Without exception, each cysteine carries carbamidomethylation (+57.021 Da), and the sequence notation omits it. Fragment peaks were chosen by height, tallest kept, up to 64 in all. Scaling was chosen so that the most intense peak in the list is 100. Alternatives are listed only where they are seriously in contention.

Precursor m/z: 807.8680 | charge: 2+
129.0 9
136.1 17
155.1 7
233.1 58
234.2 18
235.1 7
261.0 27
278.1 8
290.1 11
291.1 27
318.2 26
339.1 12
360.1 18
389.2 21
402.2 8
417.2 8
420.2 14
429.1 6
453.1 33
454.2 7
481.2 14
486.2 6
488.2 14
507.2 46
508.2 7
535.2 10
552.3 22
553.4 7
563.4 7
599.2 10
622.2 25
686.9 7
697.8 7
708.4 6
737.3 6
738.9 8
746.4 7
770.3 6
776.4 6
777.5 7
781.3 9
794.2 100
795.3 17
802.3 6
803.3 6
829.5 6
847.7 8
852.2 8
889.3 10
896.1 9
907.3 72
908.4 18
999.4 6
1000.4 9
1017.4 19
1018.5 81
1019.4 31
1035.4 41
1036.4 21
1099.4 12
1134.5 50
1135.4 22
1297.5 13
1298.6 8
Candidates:
#1 YGPYVQLGDDSEGSK [99%]
Precursor error: +0.3 ppm
Explained intensity: 68%
Cleavages seen: 11 of 14
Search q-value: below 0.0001
Protein match: DNA topoisomerase 1 (topA, Q11AC4)
Location: 683-697
Annotated peaks:
- 129.0: y1-18
- 290.1: a3
- 291.1: y3
- 318.2: b3
- 360.1: y7-18^2
- 402.2: y4-18
- 420.2: y4
- 453.1: a4
- 481.2: b4
- 507.2: y5
- 508.2: y5 isotope
- 552.3: a5
- 622.2: y6
- 697.8: y13^2
- 708.4: b6
- 737.3: y7
- 776.4: y8-18
- 794.2: y8
- 795.3: y8 isotope
- 889.3: y9-18
- 907.3: y9
- 908.4: y9 isotope
- 1017.4: y10-18
- 1018.5: y10-17
- 1019.4: y10-17 isotope
- 1035.4: y10
- 1036.4: y10 isotope
- 1134.5: y11
- 1135.4: y11 isotope
- 1297.5: y12
- 1298.6: y12 isotope

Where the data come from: The sample material stems from Trichodesmium erythraeum IMS101. Conditions of this sample: strain: IMS101. Proteins were proteolysed with trypsin. Mass spectrometer: Orbitrap Fusion. Fragment tolerance: 0.5 m/z.